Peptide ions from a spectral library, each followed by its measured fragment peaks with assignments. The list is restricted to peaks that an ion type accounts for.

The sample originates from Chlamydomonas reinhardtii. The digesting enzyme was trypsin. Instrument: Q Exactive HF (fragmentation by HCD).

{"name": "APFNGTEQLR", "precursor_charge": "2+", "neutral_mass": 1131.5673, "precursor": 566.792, "data": [
  {"mass": 120.081, "h": 68, "assignment": "imm. F"},
  {"mass": 141.102, "h": 87, "assignment": "a2"},
  {"mass": 158.093, "h": 9, "assignment": "y1-NH3"},
  {"mass": 169.097, "h": 70, "assignment": "b2"},
  {"mass": 175.119, "h": 33, "assignment": "y1"},
  {"mass": 217.134, "h": 68, "assignment": "int(PF-CO)"},
  {"mass": 245.128, "h": 29, "assignment": "int(PF)"},
  {"mass": 262.119, "h": 6, "assignment": "int(FN)"},
  {"mass": 288.203, "h": 7, "assignment": "y2"},
  {"mass": 298.154, "h": 21, "assignment": "b3-H2O"},
  {"mass": 316.165, "h": 7, "assignment": "b3"},
  {"mass": 359.174, "h": 13, "assignment": "int(PFN)"},
  {"mass": 416.261, "h": 12, "assignment": "y3"},
  {"mass": 430.208, "h": 5, "assignment": "b4"},
  {"mass": 522.265, "h": 7, "assignment": "y9-H2O 2+"},
  {"mass": 522.757, "h": 15, "assignment": "y9-NH3 2+"},
  {"mass": 531.274, "h": 32, "assignment": "y9 2+"},
  {"mass": 545.304, "h": 17, "assignment": "y4"},
  {"mass": 646.354, "h": 13, "assignment": "y5"},
  {"mass": 686.346, "h": 9, "assignment": "y6-NH3"},
  {"mass": 703.374, "h": 55, "assignment": "y6"},
  {"mass": 799.399, "h": 4, "assignment": "y7-H2O"},
  {"mass": 800.393, "h": 18, "assignment": "y7-NH3"},
  {"mass": 817.416, "h": 100, "assignment": "y7"},
  {"mass": 946.478, "h": 5, "assignment": "y8-H2O"},
  {"mass": 947.458, "h": 18, "assignment": "y8-NH3"},
  {"mass": 964.485, "h": 92, "assignment": "y8"}
]}
Conf.: 0.99

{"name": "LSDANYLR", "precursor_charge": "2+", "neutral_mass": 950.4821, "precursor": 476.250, "data": [
  {"mass": 112.088, "h": 5, "assignment": "imm. R-NH3"},
  {"mass": 136.076, "h": 10, "assignment": "imm. Y"},
  {"mass": 158.092, "h": 14, "assignment": "y1-NH3"},
  {"mass": 173.129, "h": 55, "assignment": "a2"},
  {"mass": 175.119, "h": 48, "assignment": "y1"},
  {"mass": 183.113, "h": 9, "assignment": "b2-H2O"},
  {"mass": 201.124, "h": 22, "assignment": "b2"},
  {"mass": 271.177, "h": 7, "assignment": "y2-NH3"},
  {"mass": 288.204, "h": 8, "assignment": "y2"},
  {"mass": 298.140, "h": 7, "assignment": "b3-H2O"},
  {"mass": 301.113, "h": 6, "assignment": "int(DAN)"},
  {"mass": 316.150, "h": 6, "assignment": "b3"},
  {"mass": 434.236, "h": 5, "assignment": "y3-NH3"},
  {"mass": 451.268, "h": 8, "assignment": "y3"},
  {"mass": 548.283, "h": 5, "assignment": "y4-NH3"},
  {"mass": 565.309, "h": 21, "assignment": "y4"},
  {"mass": 636.347, "h": 70, "assignment": "y5"},
  {"mass": 751.374, "h": 76, "assignment": "y6"},
  {"mass": 820.398, "h": 12, "assignment": "y7-H2O"},
  {"mass": 821.383, "h": 6, "assignment": "y7-NH3"},
  {"mass": 838.405, "h": 100, "assignment": "y7"}
]}
Conf.: 0.99

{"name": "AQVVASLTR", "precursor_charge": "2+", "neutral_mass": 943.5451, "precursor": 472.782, "data": [
  {"mass": 101.072, "h": 3, "assignment": "imm. Q"},
  {"mass": 131.081, "h": 3, "assignment": "int(AS-CO)"},
  {"mass": 158.092, "h": 4, "assignment": "y1-NH3"},
  {"mass": 159.076, "h": 4, "assignment": "int(AS)"},
  {"mass": 171.149, "h": 6, "assignment": "int(VV-CO)"},
  {"mass": 172.108, "h": 5, "assignment": "a2"},
  {"mass": 175.119, "h": 23, "assignment": "y1"},
  {"mass": 183.077, "h": 36, "assignment": "b2-NH3"},
  {"mass": 199.144, "h": 3, "assignment": "int(VV)"},
  {"mass": 200.103, "h": 100, "assignment": "b2"},
  {"mass": 259.140, "h": 7, "assignment": "y2-NH3"},
  {"mass": 299.171, "h": 19, "assignment": "b3"},
  {"mass": 372.225, "h": 3, "assignment": "y3-NH3"},
  {"mass": 389.250, "h": 3, "assignment": "y3"},
  {"mass": 428.256, "h": 4, "assignment": "y8-H2O 2+"},
  {"mass": 476.282, "h": 12, "assignment": "y4"},
  {"mass": 547.320, "h": 36, "assignment": "y5"},
  {"mass": 646.388, "h": 60, "assignment": "y6"},
  {"mass": 745.456, "h": 67, "assignment": "y7"},
  {"mass": 856.486, "h": 7, "assignment": "y8-NH3"}
]}
Conf.: 0.99